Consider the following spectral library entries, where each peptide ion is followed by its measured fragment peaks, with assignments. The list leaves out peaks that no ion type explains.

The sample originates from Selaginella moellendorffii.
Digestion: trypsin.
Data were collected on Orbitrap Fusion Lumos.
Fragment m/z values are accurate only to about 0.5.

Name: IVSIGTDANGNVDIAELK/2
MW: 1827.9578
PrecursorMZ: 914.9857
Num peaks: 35
460.42 18 y(4)
573.59 10 y(5)
686.69 7 b(7)
688.66 30 y(6)
709.16 11 y(14)^2
729.77 8 a(8)
756.77 14 y(15)-H2O^2
757.63 8 b(8)
765.74 53 y(15)^2
787.67 12 y(7)
809.24 100 y(16)^2
871.62 9 b(9)
901.88 17 y(8)
958.80 43 y(9)
959.75 11 y(9) M+1
1072.85 44 y(10)
1073.86 15 y(10) M+1
1124.82 7 b(12)-NH3
1141.85 14 b(12)
1142.94 7 b(12) M+1
1143.87 39 y(11)
1144.88 13 y(11) M+1
1240.99 8 y(12)-H2O
1256.90 8 b(13)
1258.91 29 y(12)
1259.90 11 y(12) M+1
1351.99 9 b(14)-H2O
1352.94 10 b(14)-NH3
1359.97 23 y(13)
1360.97 9 y(13) M+1
1369.96 16 b(14)
1416.98 67 y(14)
1418.00 22 y(14) M+1
1570.09 7 b(16)
1617.14 8 y(16)
ID confidence: 0.99

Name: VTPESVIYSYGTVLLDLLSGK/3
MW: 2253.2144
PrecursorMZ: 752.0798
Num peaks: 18
291.27 18 y(3)
404.42 5 y(4)
517.46 11 y(5)
632.58 29 y(6)
633.57 14 y(6) M+1
690.05 34 b(13)-H2O^2
726.54 15 b(7)
745.57 16 y(7)
812.19 10 b(15)^2
858.74 31 y(8)
859.72 15 y(8) M+1
871.32 8 y(16)^2
889.68 12 b(8)
926.42 40 b(17)^2
983.00 69 b(18)^2
1026.14 10 b(19)^2
1027.99 100 y(19)^2
1396.99 7 b(13)
ID confidence: 0.99

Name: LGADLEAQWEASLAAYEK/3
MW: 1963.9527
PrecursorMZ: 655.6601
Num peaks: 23
439.33 30 y(3)
470.46 15 b(5)
510.44 40 y(4)
557.45 40 b(10)^2
581.46 91 y(5)
582.62 26 y(5) M+1
584.66 31 y(10)^2
593.05 37 b(11)^2
599.47 24 b(6)
627.51 40 b(12)-H2O^2
636.73 35 b(12)^2
684.10 76 y(12)^2
694.58 25 y(6)
728.76 100 b(14)^2
781.65 45 y(7)
782.62 15 y(7) M+1
798.63 45 b(8)
834.67 19 y(8)-H2O
852.74 74 y(8)
853.63 34 y(8) M+1
981.82 16 y(9)
984.69 20 b(9)
1113.82 19 b(10)
ID confidence: 0.99

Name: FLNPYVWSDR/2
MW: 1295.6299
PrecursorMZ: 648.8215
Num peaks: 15
233.23 8 a(2)
261.25 7 b(2)
375.26 21 b(3)
519.01 40 y(8)^2
563.50 32 y(4)
564.36 7 y(4) M+1
635.32 9 b(5)
662.55 7 y(5)
734.59 12 b(6)
808.65 9 y(6)-NH3
825.57 8 y(6)
922.68 100 y(7)
923.70 36 y(7) M+1
1036.71 55 y(8)
1037.73 21 y(8) M+1
ID confidence: 0.99

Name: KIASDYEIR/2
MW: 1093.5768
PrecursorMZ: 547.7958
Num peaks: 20
288.29 21 y(2)
515.50 20 b(5)
516.38 6 b(5) M+1
538.70 31 parent-H2O^2
580.46 15 y(4)
581.41 5 y(4) M+1
678.74 9 b(6)
679.62 4 b(6) M+1
695.59 7 y(5)
696.55 3 y(5) M+1
779.59 3 a(7)
782.56 18 y(6)
783.52 6 y(6) M+1
807.59 32 b(7)
808.58 13 b(7) M+1
853.63 100 y(7)
854.59 38 y(7) M+1
920.74 3 b(8)
966.72 53 y(8)
967.71 24 y(8) M+1
ID confidence: 0.99